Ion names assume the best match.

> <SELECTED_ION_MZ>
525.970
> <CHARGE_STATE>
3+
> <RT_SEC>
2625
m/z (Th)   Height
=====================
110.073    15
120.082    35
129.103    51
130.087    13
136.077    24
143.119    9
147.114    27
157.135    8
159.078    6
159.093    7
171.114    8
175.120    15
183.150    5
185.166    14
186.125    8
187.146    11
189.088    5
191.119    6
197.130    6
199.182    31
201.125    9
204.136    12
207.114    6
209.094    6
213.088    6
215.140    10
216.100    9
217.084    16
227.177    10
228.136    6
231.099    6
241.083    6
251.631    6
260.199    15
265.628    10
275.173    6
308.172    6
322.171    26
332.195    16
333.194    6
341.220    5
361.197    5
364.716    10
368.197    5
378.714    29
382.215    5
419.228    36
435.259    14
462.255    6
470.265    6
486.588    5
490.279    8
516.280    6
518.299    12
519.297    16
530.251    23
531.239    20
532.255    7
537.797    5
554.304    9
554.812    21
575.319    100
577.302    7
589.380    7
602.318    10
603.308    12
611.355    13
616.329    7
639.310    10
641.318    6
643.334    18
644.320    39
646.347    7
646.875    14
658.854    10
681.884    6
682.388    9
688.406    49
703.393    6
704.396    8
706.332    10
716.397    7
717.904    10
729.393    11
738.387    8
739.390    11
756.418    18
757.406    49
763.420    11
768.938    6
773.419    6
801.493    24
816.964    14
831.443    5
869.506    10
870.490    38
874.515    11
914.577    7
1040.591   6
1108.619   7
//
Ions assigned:
147.114 → y1
204.136 → y2
275.173 → y3
332.195 → y4
419.228 → y5
518.299 → y6
575.319 → y7
688.406 → y8
801.493 → y9
914.577 → y10
129.103 → y1-H2O
130.087 → y1-NH3
186.125 → y2-H2O
209.094 → b2-NH3
530.251 → b5-H2O
531.239 → b5-NH3
265.628 → b5-H2O(2+)
643.334 → b6-H2O
644.320 → b6-NH3
322.171 → b6-H2O(2+)
756.418 → b7-H2O
757.406 → b7-NH3
378.714 → b7-H2O(2+)
869.506 → b8-H2O
870.490 → b8-NH3
435.259 → b8-H2O(2+)
1040.591 → b10-NH3
143.119 → internal IG-CO
171.114 → internal IG
199.182 → internal LL-CO
216.100 → internal SGA
227.177 → internal LL
308.172 → internal GHL
110.073 → Imm-H
Interpretation: QPQGHLLLIGVSGAGK isolated at M+1
Estimated confidence: 90%
Close rivals: none
Elemental formula: C70H119N21O20; Monoisotopic mass: 1573.8940 Da; Bonds covered: 10 of 15; Residues the ladder does not order: Q1-L6

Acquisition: Taxonomy: Homo sapiens. Proteolytic enzyme: trypsin. Note that fragmentation was by HCD.